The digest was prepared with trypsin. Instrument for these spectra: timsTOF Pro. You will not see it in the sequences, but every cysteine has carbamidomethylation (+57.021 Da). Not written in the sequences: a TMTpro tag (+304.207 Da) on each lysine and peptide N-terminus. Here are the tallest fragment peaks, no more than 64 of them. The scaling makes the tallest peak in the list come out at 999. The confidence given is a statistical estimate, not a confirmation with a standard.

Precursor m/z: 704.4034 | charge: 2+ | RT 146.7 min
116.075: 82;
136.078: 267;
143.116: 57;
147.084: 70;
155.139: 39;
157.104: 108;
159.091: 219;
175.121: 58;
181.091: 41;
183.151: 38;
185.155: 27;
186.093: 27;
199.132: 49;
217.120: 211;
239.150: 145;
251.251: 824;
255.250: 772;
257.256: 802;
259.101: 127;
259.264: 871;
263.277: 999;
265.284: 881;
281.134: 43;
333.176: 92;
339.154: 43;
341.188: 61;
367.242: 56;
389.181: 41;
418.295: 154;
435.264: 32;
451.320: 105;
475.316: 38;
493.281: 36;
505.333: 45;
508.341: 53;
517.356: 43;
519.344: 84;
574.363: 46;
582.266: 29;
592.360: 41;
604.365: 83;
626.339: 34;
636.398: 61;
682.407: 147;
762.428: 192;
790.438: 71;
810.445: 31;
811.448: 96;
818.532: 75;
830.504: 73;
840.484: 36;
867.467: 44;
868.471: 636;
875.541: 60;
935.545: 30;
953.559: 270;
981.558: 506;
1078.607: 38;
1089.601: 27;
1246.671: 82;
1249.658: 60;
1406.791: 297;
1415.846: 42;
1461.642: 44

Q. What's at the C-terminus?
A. Threonine, written T.

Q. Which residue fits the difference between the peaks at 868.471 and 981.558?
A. The peaks are 113.087 apart, matching leucine or isoleucine (L/I) with residue mass 113.084.

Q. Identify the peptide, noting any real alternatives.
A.
1. ITYEGLPLPT (0.99)

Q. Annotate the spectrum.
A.
b5 868.471
b6 981.558
a6 953.559
y2 217.120
b1 418.295
b3 682.407
b4 811.448
b2 519.344
b7 1078.607

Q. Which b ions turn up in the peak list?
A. b1, b2, b3, b4, b5, b6 and b7.